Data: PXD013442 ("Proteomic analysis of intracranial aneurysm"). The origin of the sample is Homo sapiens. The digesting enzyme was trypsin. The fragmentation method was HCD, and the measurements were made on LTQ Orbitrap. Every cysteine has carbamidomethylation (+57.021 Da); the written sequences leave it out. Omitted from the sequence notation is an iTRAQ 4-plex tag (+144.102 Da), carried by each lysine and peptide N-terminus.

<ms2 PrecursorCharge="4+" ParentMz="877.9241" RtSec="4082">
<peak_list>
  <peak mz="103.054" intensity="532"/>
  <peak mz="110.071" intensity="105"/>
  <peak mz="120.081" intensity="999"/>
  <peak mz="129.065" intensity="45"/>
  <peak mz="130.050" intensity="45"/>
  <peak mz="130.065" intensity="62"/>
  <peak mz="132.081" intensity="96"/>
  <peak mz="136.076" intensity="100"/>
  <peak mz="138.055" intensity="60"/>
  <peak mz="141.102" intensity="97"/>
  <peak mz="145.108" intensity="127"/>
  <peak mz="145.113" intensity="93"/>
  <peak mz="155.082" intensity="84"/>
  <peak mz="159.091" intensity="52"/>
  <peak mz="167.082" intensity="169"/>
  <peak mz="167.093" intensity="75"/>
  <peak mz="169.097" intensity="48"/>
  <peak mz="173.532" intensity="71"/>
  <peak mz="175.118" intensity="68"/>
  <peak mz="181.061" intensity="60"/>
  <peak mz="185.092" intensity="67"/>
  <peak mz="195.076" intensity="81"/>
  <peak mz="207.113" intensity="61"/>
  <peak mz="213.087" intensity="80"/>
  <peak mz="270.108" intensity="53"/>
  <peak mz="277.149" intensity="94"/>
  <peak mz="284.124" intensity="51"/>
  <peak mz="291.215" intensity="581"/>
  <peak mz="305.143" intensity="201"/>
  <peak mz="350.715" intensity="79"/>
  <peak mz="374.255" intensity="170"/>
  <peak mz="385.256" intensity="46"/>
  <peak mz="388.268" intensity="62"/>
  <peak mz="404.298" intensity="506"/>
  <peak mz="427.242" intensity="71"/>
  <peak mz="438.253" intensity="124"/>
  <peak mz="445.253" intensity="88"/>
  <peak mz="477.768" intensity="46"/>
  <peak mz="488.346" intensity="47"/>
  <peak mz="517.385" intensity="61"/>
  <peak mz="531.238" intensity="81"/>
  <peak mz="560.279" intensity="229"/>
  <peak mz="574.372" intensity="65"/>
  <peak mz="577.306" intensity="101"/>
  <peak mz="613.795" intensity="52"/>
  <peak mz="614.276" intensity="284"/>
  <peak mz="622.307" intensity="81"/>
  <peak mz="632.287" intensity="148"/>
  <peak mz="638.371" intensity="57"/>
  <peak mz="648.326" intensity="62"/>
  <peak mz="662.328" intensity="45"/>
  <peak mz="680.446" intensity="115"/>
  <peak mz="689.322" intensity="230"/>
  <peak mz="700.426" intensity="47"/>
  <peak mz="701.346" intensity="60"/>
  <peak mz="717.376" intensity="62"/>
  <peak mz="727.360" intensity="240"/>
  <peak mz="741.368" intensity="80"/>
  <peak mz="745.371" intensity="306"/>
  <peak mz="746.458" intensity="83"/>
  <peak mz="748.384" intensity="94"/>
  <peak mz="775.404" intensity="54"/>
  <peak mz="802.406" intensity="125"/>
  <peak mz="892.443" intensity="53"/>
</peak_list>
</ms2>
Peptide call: CPETLFQPSFIGM(+15.99)ESAGIHETTYNSIM(+15.99)K (prob. 90%)
Mods: oxidation on M13 and oxidation on M27; Elemental formula: C148[13C]6H238N36[15N]2O49S3; Monoisotopic mass: 3507.6604 Da; Precursor mass error: +2.0 ppm; Neutral mass: 3507.667 Da; Stretches of unproven order: P2-E3, Q7-N24, S25-I26
Annotated peaks:
291.22 → y1
438.25 → y2
638.37 → y4
305.14 → b1
531.24 → b3
632.29 → b4
745.37 → b5
892.44 → b6
374.26 → y2-CH4SO
574.37 → y4-CH4SO
614.28 → b4-H2O
727.36 → b5-H2O
277.15 → a1
717.38 → a5
129.07 → internal-AG
167.08 → internal-PS-H2O
185.09 → internal-PS
110.07 → immonium H
120.08 → immonium F
136.08 → immonium Y